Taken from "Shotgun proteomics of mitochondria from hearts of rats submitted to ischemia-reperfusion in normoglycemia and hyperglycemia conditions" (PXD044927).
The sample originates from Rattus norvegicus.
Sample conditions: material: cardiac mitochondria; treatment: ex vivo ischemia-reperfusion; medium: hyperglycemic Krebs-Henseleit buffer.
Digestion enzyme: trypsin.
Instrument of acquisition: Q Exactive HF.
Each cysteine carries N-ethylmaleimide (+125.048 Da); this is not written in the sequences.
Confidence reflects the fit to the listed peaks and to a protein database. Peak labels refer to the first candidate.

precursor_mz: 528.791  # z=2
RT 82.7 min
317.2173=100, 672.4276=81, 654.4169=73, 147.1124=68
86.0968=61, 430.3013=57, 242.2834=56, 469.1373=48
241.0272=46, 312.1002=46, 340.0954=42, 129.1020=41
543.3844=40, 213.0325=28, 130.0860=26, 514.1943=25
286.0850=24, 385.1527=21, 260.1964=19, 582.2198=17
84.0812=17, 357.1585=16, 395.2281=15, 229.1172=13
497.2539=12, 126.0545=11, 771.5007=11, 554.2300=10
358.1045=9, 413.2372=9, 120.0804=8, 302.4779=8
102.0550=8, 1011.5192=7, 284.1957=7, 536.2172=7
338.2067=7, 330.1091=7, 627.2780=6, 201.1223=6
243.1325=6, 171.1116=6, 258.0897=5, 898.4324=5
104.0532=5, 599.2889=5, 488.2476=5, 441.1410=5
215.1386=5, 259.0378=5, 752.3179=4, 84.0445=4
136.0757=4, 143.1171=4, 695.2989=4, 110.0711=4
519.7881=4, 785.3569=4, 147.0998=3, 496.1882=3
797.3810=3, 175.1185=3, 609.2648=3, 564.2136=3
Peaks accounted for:
E-H2O immonium: 84.0445
K-NH3 immonium: 84.0812
L/I immonium: 86.0968
E immonium: 102.0550
y1-H2O: 129.1020
y1-NH3: 130.0860
IG-CO internal: 143.1171
y1: 147.1124
IG internal: 171.1116
VE-CO internal: 201.1223
EI-CO internal: 215.1386
VE internal: 229.1172
EI internal: 243.1325
a2: 258.0897
y2: 260.1964
IIG internal: 284.1957
b2: 286.0850
y3: 317.2173
a3: 357.1585
b3: 385.1527
EIIG internal: 413.2372
y4: 430.3013
b4-H2O: 496.1882
b4: 514.1943
precursor-H2O++: 519.7881
y5: 543.3844
b5-H2O: 609.2648
b5: 627.2780
y6-H2O: 654.4169
y6: 672.4276
y7: 771.5007
b7: 797.3810
Proposed peptide: CGVEIIGLK
Assignment confidence: 99%
PTMs: only the fixed ones | Elemental formula: C47H81N11O14S | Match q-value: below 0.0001 | From protein: Long-chain-fatty-acid--CoA ligase 1 (Acsl1, P18163) | Taxon: Rattus norvegicus | Measured neutral mass: 1055.567 Da | Order not fixed by the main ion series: C1-G2